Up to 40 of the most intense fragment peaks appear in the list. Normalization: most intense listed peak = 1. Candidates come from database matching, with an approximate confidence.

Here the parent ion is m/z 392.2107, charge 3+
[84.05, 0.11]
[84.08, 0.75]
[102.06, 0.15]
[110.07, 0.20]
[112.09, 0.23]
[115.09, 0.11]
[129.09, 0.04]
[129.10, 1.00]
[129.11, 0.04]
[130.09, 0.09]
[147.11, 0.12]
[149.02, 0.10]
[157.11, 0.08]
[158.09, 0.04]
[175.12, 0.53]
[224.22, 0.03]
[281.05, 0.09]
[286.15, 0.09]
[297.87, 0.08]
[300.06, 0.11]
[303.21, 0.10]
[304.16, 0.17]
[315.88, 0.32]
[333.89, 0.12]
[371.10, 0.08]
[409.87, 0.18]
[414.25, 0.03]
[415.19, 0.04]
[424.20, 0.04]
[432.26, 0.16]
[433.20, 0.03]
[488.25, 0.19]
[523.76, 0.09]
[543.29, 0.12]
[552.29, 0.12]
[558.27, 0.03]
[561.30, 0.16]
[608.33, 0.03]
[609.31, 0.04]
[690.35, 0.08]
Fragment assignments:
147.11: y1
303.21: y2
432.26: y3
561.30: y4
488.25: y7^2
552.29: y8^2
129.10: y1-H2O
130.09: y1-NH3
414.25: y3-H2O
543.29: y4-H2O
84.05: imm. E-H2O
84.08: imm. K-NH3
102.06: imm. E
112.09: imm. R-NH3
129.11: imm. R
Putative peptide: AKREEEERK 0.99
Modifications: none | Chemical formula: C47H83N17O18 | Precursor mass error: +0.1 ppm | Bonds covered: 6 of 8 | Precursor neutral mass: 1173.610 Da

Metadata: Sampled organism(s): Homo sapiens. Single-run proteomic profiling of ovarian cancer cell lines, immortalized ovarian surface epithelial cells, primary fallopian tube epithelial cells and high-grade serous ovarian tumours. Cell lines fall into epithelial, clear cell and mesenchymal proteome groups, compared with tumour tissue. Experimental condition: material: cell line; strain: JHOS2. Digested with trypsin. Precursor fragmentation: HCD.